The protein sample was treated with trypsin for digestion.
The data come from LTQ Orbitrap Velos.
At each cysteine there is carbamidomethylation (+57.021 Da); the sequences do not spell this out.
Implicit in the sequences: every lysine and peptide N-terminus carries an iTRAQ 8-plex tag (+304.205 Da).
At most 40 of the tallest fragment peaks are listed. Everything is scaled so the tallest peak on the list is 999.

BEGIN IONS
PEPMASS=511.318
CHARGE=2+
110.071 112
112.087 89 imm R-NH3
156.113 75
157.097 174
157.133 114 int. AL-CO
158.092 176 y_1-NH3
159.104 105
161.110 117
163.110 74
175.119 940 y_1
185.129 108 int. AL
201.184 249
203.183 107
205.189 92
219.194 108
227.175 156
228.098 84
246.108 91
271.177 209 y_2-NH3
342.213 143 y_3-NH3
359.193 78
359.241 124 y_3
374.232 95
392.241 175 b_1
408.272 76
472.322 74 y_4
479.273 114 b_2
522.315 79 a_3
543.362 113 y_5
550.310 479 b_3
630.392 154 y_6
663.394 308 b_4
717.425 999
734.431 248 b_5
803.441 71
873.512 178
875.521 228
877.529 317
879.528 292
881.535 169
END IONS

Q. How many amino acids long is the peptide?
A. Its length is 7 residues.

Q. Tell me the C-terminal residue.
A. The residue is arginine (R).

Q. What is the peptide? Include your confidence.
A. SSALALR
Confidence: 0.99

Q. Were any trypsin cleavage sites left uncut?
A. Count: 0.

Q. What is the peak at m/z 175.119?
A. Peak at m/z 175.119, assigned y_1: the last residue (R), charge 1+.

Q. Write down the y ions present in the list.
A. y1, y3, y4, y5 and y6.

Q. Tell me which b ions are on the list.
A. b1, b2, b3, b4 and b5.